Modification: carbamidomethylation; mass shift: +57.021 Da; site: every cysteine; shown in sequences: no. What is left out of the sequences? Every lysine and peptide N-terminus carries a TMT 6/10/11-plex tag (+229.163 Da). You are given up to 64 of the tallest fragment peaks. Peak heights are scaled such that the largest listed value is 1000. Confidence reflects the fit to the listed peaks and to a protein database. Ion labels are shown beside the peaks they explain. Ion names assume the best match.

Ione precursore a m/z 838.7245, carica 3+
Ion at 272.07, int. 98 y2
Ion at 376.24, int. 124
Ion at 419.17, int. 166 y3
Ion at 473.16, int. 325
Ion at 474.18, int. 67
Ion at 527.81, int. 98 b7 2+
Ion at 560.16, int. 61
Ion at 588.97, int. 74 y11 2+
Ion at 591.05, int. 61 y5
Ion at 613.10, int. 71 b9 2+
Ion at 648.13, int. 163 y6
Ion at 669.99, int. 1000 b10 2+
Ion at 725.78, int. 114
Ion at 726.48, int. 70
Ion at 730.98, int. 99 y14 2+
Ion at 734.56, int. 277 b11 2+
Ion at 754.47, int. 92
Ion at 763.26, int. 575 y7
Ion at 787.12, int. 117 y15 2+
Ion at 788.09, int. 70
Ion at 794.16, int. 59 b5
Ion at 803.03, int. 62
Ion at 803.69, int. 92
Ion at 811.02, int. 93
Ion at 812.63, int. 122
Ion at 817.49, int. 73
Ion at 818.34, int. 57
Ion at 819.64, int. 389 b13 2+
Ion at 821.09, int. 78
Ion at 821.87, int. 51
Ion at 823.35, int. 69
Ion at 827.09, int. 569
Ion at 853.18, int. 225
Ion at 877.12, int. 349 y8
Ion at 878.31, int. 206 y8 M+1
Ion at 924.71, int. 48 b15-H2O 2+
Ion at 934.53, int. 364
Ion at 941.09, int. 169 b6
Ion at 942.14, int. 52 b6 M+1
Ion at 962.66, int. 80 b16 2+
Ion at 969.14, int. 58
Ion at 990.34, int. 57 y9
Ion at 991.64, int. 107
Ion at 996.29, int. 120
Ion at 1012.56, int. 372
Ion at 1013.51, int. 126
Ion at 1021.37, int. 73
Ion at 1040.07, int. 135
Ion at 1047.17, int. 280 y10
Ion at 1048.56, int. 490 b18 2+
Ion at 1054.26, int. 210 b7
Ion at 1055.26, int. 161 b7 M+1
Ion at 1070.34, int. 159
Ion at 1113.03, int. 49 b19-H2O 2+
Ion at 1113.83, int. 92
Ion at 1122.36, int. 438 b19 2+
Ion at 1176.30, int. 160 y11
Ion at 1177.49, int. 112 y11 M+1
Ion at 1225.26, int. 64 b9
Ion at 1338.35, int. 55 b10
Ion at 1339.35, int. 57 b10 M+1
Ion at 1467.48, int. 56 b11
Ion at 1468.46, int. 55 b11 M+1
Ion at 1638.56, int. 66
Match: MTCGDFIGNLEGLNDGGDFPR
Estimated confidence: 0.99
Next best: n/a
PTMs: only the fixed ones
Backbone bonds with an ion: 13 of 20
Protein: PH and SEC7 domain-containing protein 1 (Psd, Q5DTT2)
Location: 673-693
Order not fixed by the main ion series: M1-D5, G8-N9, G17-D18, P20-R21

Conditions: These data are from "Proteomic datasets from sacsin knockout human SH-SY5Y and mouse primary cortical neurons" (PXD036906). Sampled organism(s): Mus musculus. Proteolysis: trypsin. Fragmentation | CID. Fragment tolerance: 0.5 m/z.